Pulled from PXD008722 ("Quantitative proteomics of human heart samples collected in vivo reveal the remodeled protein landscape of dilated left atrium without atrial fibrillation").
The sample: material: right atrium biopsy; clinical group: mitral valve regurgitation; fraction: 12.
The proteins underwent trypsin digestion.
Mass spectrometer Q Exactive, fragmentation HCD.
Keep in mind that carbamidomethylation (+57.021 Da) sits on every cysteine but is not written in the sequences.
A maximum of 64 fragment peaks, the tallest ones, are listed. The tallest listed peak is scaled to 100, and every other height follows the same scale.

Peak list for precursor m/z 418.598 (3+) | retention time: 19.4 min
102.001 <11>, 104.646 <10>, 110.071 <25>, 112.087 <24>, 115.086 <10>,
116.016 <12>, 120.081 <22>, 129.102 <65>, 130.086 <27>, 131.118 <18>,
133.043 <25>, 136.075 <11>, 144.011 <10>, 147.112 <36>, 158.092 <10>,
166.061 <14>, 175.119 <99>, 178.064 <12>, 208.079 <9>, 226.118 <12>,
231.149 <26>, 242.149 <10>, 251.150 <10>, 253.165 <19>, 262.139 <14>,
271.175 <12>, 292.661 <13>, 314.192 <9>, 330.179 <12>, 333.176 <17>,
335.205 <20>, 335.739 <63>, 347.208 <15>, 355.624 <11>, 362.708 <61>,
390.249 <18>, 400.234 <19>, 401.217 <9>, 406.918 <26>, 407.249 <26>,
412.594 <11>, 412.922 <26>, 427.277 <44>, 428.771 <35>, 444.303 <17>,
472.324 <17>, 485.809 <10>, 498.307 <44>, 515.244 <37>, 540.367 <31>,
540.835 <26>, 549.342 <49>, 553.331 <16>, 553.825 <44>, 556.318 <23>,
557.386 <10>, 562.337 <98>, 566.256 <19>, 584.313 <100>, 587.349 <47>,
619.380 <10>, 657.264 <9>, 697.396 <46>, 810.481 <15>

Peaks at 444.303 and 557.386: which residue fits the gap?
The two peaks differ by 113.083; this matches leucine or isoleucine (L/I), residue mass 113.084.

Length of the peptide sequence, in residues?
Residues: 10.

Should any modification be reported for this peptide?
Modifications to report: none.

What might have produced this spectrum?
LQRGEILLRR
Match confidence: near certain, 99%
Alternatives: none found

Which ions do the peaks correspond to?
112.087 [immonium R-NH3], 158.092 [y1-NH3], 175.119 [y1], 242.149 [b2], 292.661 [b5 2+], 314.192 [y2-NH3], 335.739 [y5 2+], 412.594 [p-H2O 3+], 412.922 [p-NH3 3+], 427.277 [y3-NH3], 428.771 [y7 2+], 444.303 [y3], 498.307 [y8-NH3 2+], 556.318 [a5], 557.386 [y4], 562.337 [y9-NH3 2+], 584.313 [b5], 697.396 [b6], 810.481 [b7]

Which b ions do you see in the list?
b2, b5, b6 and b7.

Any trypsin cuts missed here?
Yes: after R3 and R9 (2 in all).

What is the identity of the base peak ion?
Ion: b5. m/z: 584.313. Corresponds to the first 5 residues (LQRGE), charge 1+.

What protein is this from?
Prostaglandin F2 receptor negative regulator (PTGFRN, Q9P2B2), residues 87 to 96.